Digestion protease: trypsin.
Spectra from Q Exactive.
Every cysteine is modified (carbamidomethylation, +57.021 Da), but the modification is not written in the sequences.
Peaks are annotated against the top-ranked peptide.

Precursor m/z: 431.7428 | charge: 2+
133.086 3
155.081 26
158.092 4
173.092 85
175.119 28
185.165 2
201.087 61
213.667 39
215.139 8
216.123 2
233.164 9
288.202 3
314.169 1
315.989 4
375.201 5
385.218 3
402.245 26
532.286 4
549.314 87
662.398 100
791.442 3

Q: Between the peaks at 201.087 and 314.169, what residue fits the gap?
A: The spacing comes out at 113.082. That corresponds to leucine or isoleucine (L/I), residue mass 113.084.

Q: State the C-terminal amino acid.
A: Arginine, symbol R.

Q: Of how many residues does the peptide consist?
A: The peptide has 7 residues.

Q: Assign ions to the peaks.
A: 175.119 y1 +R, 288.202 y2 +L, 402.245 y3 +N, 549.314 y4 +F, 662.398 y5 +L, 791.442 y6 +E, 201.087 b2 +AE, 314.169 b3 +L, 158.092 y1-NH3, 385.218 y3-NH3, 532.286 y4-NH3, 173.092 a2, 375.201 LFN internal

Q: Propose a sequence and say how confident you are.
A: AELFNLR
ID confidence: 99%